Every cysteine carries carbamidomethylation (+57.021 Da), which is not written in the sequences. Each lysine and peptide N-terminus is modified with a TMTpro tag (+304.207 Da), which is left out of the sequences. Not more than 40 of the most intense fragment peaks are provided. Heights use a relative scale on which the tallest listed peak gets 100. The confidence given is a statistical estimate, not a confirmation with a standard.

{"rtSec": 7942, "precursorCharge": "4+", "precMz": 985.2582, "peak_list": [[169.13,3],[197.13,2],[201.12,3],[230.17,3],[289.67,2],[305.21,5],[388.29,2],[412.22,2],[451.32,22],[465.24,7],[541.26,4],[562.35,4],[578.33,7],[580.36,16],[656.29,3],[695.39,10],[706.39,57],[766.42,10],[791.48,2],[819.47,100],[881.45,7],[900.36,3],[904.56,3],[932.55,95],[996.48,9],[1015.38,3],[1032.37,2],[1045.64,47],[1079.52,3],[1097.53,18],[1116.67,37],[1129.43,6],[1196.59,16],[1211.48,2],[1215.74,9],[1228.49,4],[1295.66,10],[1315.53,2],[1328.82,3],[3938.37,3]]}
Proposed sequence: CLQLILAVLSPVTNEDEDDNVVVTDDADEK - almost certain
Elemental formula: C156[13C]14H279N37[15N]4O62S; Calculated mass: 3937.0011 Da; Matched intensity: 94%; Cleavages seen: 18 of 29; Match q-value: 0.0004; Source protein: Myb-binding protein 1A (Mybbp1a, Q7TPV4)
Ions assigned:
  819.47 b(4)
  932.55 b(5)
  706.39 b(3)
  1045.64 b(6)
  1116.67 b(7)
  451.32 y(1)
  1097.53 y(7)
  580.36 y(2)
  1196.59 y(8)
  695.39 y(3)
  766.42 y(4)
  1295.66 y(9)
  1215.74 b(8)
  996.48 y(6)
  881.45 y(5)
  465.24 b(1)
  578.33 b(2)
  305.21 tag ion
  562.35 y(2)-H2O
  541.26 PVTNE internal
  169.13 PV-CO internal
  1079.52 y(7)-H2O
  904.56 a(5)
  656.29 PVTNED internal
  201.12 LS internal
  1328.82 b(9)
  197.13 PV internal
  791.48 a(4)
  412.22 PVTN internal

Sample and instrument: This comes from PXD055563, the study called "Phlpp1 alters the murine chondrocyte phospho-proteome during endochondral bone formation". Organism of origin: Mus musculus. Experimental condition: material: chondrocytes; extract: total protein (unenriched); fraction: 04. The proteins underwent trypsin digestion. Data were collected on Orbitrap Fusion Lumos.